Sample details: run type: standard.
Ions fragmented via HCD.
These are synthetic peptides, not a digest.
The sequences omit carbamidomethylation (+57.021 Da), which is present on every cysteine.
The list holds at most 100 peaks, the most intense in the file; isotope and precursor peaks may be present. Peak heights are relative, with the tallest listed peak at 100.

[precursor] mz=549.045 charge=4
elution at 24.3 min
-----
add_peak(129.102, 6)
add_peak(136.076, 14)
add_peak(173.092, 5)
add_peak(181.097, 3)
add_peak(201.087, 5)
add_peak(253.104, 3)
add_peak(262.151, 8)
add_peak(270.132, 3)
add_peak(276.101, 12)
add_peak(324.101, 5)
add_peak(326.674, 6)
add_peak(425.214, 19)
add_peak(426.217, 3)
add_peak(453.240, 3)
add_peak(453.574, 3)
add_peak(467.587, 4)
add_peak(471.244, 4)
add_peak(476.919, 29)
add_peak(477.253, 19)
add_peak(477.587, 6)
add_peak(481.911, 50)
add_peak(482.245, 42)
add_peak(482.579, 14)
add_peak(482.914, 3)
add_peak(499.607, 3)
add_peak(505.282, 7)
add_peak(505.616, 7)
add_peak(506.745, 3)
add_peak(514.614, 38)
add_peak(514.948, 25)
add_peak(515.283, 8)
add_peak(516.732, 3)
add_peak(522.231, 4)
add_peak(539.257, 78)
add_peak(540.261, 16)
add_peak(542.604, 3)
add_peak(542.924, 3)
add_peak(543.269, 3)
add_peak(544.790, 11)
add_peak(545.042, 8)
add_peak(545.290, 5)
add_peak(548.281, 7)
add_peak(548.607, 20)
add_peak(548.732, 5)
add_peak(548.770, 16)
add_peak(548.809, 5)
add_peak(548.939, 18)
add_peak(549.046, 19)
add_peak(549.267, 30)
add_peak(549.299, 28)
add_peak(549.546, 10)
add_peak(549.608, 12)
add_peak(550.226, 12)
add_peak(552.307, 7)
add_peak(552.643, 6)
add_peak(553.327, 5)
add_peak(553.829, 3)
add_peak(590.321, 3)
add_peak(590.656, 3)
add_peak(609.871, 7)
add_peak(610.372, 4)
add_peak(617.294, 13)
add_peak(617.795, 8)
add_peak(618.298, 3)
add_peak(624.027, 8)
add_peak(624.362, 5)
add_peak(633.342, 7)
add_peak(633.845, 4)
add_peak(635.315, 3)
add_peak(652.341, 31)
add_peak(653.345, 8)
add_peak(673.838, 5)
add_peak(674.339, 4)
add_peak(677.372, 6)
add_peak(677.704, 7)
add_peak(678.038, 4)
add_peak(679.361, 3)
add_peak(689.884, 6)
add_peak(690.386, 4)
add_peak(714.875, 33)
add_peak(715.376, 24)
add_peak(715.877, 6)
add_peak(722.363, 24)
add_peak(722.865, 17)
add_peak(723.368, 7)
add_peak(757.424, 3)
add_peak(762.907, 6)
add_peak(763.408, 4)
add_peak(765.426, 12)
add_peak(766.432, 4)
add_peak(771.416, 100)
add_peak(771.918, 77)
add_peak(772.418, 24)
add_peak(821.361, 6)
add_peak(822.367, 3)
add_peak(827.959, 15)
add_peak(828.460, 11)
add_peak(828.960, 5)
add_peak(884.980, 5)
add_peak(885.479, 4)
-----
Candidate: YCVRPKKPAQEALINYSR - secure, 99%
Calculated mass: 2192.1524 Da; Explained intensity: 65%; Cleavages seen: 8 of 17; Neutral mass: 2192.151 Da; Residues the ladder does not order: V3-E11, S17-R18
Assigned peaks: [(262.151, "y2"), (425.214, "y3"), (539.257, "y4"), (270.132, "y4²⁺"), (652.341, "y5"), (326.674, "y5²⁺"), (765.426, "y6"), (624.027, "y16³⁺"), (677.372, "y17³⁺"), (324.101, "b2"), (679.361, "b11²⁺"), (453.240, "b11³⁺"), (714.875, "b12²⁺"), (476.919, "b12³⁺"), (771.416, "b13²⁺"), (514.614, "b13³⁺"), (827.959, "b14²⁺"), (552.307, "b14³⁺"), (884.980, "b15²⁺"), (590.321, "b15³⁺"), (522.231, "y4-NH3"), (635.315, "y5-NH3"), (762.907, "b13-NH3²⁺"), (544.790, "precursor-NH3⁴⁺"), (549.046, "precursor⁴⁺"), (173.092, "int EA-CO"), (201.087, "int EA"), (136.076, "immonium Y"), (426.217, "y3 iso1"), (453.574, "b11³⁺ iso1"), (477.253, "b12³⁺ iso1"), (477.587, "b12³⁺ iso2"), (514.948, "b13³⁺ iso1"), (515.283, "b13³⁺ iso2"), (540.261, "y4 iso1"), (545.042, "precursor-NH3⁴⁺ iso1"), (545.290, "precursor-NH3⁴⁺ iso2"), (549.299, "precursor⁴⁺ iso1"), (549.546, "precursor⁴⁺ iso2"), (552.643, "b14³⁺ iso1"), (590.656, "b15³⁺ iso1"), (624.362, "y16³⁺ iso1"), (653.345, "y5 iso1"), (677.704, "y17³⁺ iso1"), (678.038, "y17³⁺ iso2"), (715.376, "b12²⁺ iso1"), (715.877, "b12²⁺ iso2"), (763.408, "b13-NH3²⁺ iso1"), (766.432, "y6 iso1"), (771.918, "b13²⁺ iso1"), (772.418, "b13²⁺ iso2"), (828.460, "b14²⁺ iso1"), (828.960, "b14²⁺ iso2"), (885.479, "b15²⁺ iso1")]